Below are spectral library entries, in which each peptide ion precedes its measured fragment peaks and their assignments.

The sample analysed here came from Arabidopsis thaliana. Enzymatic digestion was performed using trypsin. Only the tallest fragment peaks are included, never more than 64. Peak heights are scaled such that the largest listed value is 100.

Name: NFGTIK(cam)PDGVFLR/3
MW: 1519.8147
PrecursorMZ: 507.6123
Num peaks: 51
157.133 5
159.091 6
169.097 16
169.111 4
175.086 8
175.118 21 y1
186.123 32
187.089 5
194.100 4
199.181 8
199.427 4
217.097 12
227.175 6
234.123 58 a2
258.159 13
262.117 11 b2
282.182 7
286.155 5
402.221 7 y7(2+)
422.242 7
435.269 7 y3
460.712 5
469.724 22
472.926 6
473.258 12
481.241 5
490.250 5
494.782 30 y8(2+)
496.263 17
549.104 5
562.283 6
585.316 8
591.360 23 y5
601.849 11 y10(2+)
604.332 5
608.328 10
621.351 17 y11-H2O(2+)
630.358 65 y11(2+)
675.357 5
691.361 6
694.881 5 y12-H2O(2+)
700.371 10 b6-H2O
703.889 5 y12(2+)
706.393 6 y6
709.387 7
729.456 26
788.444 11
788.904 6
803.439 100 y7
894.404 6
988.555 10 y8
Est. probability: 0.90

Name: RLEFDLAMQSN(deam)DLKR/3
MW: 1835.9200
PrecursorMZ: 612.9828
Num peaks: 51
146.757 26
147.112 16
173.129 10
175.118 40 y1
185.165 13
186.087 14
187.069 10
216.098 18 int QS
244.164 16
249.160 14
251.150 17
260.999 12
263.102 17 int FD
363.178 14
367.193 12 y6(2+)
416.298 13 y3
423.217 12
462.264 20
470.714 25
496.743 21 y8(2+)
506.235 13
508.282 19
515.239 15
606.960 12
637.329 22
645.841 12
646.348 20 y5
661.331 64 b5
680.371 15
708.362 48
733.383 68 y6
774.412 58 b6
780.400 16
783.865 13
784.387 30
784.900 27
792.872 22
802.431 20
807.428 28
829.413 28
843.438 24 y7-H2O
844.415 26 y7-NH3
845.446 100 b7
849.411 45
861.442 46 y7
869.445 15
869.947 25
951.491 15
976.485 35 b8
992.481 28 y8
993.522 13
Est. probability: 0.95

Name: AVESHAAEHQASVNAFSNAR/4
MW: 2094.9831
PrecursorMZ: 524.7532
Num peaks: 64
158.092 3 y1-NH3
171.112 7 b2
175.118 7 y1
186.087 2 int NA
191.117 3
202.082 2 int SN
224.118 2 y4(2+)
229.128 3 y2-NH3
246.155 4 y2
297.653 6 y5(2+)
343.172 3 y3-NH3
360.198 15 y3
406.855 3 b12(3+)
430.205 4 y4-NH3
445.692 2
447.230 100 y4
466.714 3 b9(2+)
475.229 4
481.211 3
496.247 3
497.210 2
506.715 2
515.719 4
516.231 3
530.744 16 b10(2+)
557.257 2 b11-H2O(2+)
565.256 3
566.262 21 b11(2+)
574.265 2
576.288 3 y5-H2O
577.277 3 b6-H2O
594.299 40 y5
595.779 2
596.289 4
600.773 33 b12-H2O(2+)
609.778 31 b12(2+)
631.282 7
636.308 3
637.301 2
644.291 4
645.312 5
650.307 19 b13-H2O(2+)
658.298 2
659.313 9 b13(2+)
665.336 14 y6
666.800 2
667.312 3
693.821 4
702.335 5
707.331 4 b14-H2O(2+)
707.824 5 b14-NH3(2+)
716.334 47 b14(2+)
729.342 2
742.850 4 b15-H2O(2+)
743.341 8 b15-NH3(2+)
751.852 28 b15(2+)
762.336 2
779.379 5 y7
795.364 4 b8
803.379 2
908.423 2
932.423 6 b9
1060.485 3 b10
1131.518 3 b11
Est. probability: 0.99